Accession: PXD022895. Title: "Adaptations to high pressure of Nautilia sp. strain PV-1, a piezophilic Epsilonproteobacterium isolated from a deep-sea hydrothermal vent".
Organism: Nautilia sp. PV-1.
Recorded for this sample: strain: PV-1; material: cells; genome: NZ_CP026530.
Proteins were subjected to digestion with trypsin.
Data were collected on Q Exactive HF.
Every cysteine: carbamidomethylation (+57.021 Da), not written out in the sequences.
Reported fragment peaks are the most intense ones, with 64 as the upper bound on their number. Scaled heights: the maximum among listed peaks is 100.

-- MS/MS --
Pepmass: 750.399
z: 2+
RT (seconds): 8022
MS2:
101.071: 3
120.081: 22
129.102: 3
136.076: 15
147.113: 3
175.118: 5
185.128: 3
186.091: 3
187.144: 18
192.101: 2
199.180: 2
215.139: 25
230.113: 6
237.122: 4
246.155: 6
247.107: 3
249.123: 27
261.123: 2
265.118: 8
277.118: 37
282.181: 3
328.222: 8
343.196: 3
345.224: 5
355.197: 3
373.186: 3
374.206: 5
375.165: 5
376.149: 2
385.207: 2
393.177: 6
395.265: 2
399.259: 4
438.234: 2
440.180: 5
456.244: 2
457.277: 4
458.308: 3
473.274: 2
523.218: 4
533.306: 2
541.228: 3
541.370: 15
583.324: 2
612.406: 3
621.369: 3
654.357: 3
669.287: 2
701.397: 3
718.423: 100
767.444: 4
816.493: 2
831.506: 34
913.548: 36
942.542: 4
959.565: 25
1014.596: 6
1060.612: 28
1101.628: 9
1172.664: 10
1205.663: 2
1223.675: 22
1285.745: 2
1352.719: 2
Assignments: y1 at 175.118, y2 at 246.155, y3 at 345.224, y4 at 458.308, y5 at 621.369, y6 at 718.423, y7 at 831.506, y8 at 959.565, y9 at 1060.612, y10 at 1223.675, y11 at 1352.719, b2 at 277.118, b3 at 440.180, b4 at 541.228, b5 at 669.287, y6-17 at 701.397, y8-17 at 942.542, y10-18 at 1205.663, b4-18 at 523.218, a2 at 249.123, TQ internal at 230.113, YT-28 internal at 237.122, YT-18 internal at 247.107, PY internal at 261.123, YT internal at 265.118, TQL internal at 343.196, LPY internal at 374.206, YTQ-18 internal at 375.165, YTQ internal at 393.177, PYLV internal at 473.274, imm(Q) at 101.071, imm(F) at 120.081, imm(Y) at 136.076
Top hit: FEYTQLPYLVAR
Probability correct: 99%
Chemical formula: C72H106N16O19
Theoretical neutral mass: 1498.7820 Da
Bonds covered: 11 of 11
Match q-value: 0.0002
Precursor neutral mass: 1498.783 Da
Likely interfering peptide: TLIASTPGFAPIALK, charge 2, m/z 750.45; its peaks: y1 at 147.113, b2 at 215.139, b3 at 328.222, b4 at 399.259, y5 at 541.370, y6 at 612.406, y8 at 816.493, y9 at 913.548, y10 at 1014.596, y11 at 1101.628, y12 at 1172.664, y13 at 1285.745